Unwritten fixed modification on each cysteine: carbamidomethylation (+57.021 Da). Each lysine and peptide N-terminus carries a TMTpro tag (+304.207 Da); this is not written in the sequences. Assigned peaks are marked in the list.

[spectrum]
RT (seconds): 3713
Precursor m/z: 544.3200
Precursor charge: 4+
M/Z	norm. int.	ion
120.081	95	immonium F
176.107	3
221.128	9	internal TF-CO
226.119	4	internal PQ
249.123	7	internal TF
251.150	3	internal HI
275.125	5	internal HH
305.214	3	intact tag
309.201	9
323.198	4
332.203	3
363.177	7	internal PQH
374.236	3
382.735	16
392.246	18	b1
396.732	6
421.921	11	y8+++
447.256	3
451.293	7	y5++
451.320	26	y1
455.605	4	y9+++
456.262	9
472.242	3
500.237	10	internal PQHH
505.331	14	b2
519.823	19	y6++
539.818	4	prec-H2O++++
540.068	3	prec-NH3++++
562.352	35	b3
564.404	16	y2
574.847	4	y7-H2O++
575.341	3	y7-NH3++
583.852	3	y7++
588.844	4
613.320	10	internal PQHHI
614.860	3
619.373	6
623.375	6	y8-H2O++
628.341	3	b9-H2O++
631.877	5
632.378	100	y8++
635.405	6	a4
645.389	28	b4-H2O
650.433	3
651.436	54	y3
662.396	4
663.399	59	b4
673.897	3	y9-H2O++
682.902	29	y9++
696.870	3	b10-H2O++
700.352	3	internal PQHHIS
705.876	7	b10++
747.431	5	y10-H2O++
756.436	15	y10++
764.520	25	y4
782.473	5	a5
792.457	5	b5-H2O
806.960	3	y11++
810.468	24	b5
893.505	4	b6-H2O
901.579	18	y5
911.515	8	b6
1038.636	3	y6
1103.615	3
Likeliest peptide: SLGTFTPQHHISLK (very high, 99%)
Mods: only the fixed ones | Molecular formula: C87[13C]14H162N22[15N]4O26 | Precursor mass error: +0.2 ppm | Bonds covered: 13 of 13 | Protein: Voltage-gated potassium channel subunit beta-1 (Kcnab1, P63143) | Residues: 49-62 | Taxon: Mus musculus | Precursor neutral mass: 2173.251 Da | Residues whose order the peaks leave open: none

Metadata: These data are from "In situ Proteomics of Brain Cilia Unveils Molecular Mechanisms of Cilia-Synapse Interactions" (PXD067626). Source organism: Mus musculus. Sample details: extract: streptavidin-enriched biotinylated proteins; fraction: fraction 11. Protease used: trypsin. Acquired with HCD fragmentation.